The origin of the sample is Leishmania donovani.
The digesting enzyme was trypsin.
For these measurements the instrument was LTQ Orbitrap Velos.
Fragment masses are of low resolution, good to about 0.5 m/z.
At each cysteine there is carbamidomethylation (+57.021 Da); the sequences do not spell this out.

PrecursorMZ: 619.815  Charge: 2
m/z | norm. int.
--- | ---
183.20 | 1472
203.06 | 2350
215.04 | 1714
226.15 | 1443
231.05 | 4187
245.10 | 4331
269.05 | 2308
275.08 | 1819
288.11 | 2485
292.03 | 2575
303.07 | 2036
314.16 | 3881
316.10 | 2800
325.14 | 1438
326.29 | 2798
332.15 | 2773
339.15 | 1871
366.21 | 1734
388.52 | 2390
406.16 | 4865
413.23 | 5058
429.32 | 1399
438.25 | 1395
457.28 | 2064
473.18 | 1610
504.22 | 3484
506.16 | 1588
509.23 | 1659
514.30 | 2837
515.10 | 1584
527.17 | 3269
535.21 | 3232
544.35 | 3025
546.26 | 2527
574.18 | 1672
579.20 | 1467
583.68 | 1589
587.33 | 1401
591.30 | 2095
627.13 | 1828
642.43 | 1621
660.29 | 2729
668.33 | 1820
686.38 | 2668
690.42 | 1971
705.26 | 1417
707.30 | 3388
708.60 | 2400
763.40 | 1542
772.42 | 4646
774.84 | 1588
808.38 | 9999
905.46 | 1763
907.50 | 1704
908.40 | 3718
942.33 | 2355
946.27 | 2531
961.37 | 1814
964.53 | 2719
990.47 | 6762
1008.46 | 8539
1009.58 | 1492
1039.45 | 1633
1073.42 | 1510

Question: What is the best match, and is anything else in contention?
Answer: VMTVTTAEQMK, 99%

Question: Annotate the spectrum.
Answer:
a2 203.06
b2 231.05
b3-H2O 314.16
b3 332.15
y3 406.16
b4-H2O 413.23
b5-H2O 514.30
y4 535.21
b7-H2O 686.38
y6 707.30
y7 808.38
y8 907.50
b9 961.37
y9 1008.46
y9 13C 1009.58